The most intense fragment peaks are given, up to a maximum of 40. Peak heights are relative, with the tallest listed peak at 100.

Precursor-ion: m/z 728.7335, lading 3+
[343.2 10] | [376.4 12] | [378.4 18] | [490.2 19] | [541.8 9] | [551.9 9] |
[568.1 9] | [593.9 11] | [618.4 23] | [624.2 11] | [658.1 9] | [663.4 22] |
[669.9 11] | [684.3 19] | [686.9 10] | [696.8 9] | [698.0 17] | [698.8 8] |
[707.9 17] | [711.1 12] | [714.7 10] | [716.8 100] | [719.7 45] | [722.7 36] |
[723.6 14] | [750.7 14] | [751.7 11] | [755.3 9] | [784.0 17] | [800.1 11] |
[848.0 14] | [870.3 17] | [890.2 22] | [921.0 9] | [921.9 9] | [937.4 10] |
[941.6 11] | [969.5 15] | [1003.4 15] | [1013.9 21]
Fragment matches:
343.2	b1
376.4	y1
378.4	y4++
490.2	y2
618.4	y3
658.1	b10++
684.3	b4
722.7	precursor-H2O+++
750.7	y11++
755.3	y4
784.0	b12++
848.0	b13++
870.3	y5
921.9	y14++
941.6	b7
969.5	y6
Top candidate: [TMT6plex]-LLLDTGVC[Carbamidomethyl]NVDHQNK[TMT6plex]
Confidence in the match: 99%
Molecular formula: C88[13C]8H160N24[15N]2O29S
Precursor mass error: +0.6 ppm
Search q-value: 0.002
Source protein: KN motif and ankyrin repeat domain-containing protein 4 (Kank4, Q6P9J5)
Protein positions: 857-871
Order not fixed by the main ion series: L2-D4, T5-V7, C8-N9

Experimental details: The study covers Homo sapiens and Mus musculus. Recorded for this sample: material: hippocampus; tmt channels: Ubqln2 knockout and wild type littermates mixed; method: TMT10-plex SPS-MS3, Orbitrap Fusion; fraction: 12. Proteins were cut into peptides with trypsin. Fragmentation mode: CID. Fragment m/z values are accurate only to about 0.5.